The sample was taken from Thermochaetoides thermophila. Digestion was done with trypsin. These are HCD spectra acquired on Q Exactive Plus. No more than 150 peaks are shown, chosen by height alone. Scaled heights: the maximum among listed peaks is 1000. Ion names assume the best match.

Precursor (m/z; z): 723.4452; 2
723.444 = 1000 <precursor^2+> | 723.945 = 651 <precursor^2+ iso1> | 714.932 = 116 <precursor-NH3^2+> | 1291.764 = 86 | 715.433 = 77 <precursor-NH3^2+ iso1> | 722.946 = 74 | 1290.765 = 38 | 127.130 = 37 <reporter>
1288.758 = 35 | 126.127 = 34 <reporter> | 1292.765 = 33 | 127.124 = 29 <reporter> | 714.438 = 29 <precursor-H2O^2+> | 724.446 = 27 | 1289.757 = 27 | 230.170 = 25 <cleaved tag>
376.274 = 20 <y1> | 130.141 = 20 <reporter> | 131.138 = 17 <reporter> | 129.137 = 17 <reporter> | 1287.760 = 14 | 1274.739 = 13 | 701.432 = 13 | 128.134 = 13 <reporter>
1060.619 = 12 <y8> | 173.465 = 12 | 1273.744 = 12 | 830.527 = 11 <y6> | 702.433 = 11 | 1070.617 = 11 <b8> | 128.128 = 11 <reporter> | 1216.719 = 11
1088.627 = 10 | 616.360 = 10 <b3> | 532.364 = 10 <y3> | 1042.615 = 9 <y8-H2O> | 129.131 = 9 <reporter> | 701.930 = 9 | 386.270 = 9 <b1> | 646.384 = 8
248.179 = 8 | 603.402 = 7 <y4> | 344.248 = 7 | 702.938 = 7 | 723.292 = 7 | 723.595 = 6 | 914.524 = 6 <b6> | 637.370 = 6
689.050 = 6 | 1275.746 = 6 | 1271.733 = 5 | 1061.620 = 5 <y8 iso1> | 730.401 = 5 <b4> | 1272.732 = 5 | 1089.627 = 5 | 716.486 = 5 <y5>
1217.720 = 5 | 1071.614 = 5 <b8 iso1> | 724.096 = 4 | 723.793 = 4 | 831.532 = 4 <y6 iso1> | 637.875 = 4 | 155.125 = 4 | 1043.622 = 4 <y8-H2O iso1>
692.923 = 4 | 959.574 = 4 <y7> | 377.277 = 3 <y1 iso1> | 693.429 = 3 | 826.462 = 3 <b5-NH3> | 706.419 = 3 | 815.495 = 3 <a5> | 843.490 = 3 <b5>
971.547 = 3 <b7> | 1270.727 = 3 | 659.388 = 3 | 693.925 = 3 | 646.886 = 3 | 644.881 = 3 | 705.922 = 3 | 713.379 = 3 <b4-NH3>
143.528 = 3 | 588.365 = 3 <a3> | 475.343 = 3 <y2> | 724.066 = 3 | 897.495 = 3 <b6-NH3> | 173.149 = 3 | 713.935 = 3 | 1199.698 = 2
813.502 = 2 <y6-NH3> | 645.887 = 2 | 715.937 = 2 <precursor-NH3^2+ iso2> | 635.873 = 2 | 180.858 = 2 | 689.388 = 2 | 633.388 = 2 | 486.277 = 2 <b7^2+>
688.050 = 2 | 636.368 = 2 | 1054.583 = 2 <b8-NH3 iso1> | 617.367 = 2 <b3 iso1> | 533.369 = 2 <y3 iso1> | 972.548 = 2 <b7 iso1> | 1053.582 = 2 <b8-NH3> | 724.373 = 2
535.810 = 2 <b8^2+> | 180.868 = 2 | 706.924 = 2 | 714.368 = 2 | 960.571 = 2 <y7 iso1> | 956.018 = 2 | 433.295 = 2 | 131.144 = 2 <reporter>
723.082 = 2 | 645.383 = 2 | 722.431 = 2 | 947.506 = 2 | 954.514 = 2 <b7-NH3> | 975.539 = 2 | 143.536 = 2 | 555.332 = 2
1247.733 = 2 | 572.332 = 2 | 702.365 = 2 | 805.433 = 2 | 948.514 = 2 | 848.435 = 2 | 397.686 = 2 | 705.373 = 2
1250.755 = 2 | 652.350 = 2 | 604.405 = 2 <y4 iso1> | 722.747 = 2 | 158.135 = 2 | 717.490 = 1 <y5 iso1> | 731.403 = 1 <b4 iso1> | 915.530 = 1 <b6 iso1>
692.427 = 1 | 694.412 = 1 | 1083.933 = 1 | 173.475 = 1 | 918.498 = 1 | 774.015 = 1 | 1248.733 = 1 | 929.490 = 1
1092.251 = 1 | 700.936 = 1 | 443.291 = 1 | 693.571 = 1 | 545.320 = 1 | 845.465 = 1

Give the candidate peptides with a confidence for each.
(tmt)-RTENIAGVK(tmt) (firm, 99%)

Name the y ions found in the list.
y1, y2, y3, y4, y5, y6, y7 and y8.

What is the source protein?
Uncharacterized protein (CTHT_0028760, G0S7T6, Chaetomium thermophilum), residues 402 to 410.

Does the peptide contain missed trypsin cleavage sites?
The enzyme failed to cut after R1, giving a count of 1.

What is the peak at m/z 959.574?
What appears at m/z 959.574 is y7, namely the last 7 residues (ENIAGVK), charge 1+.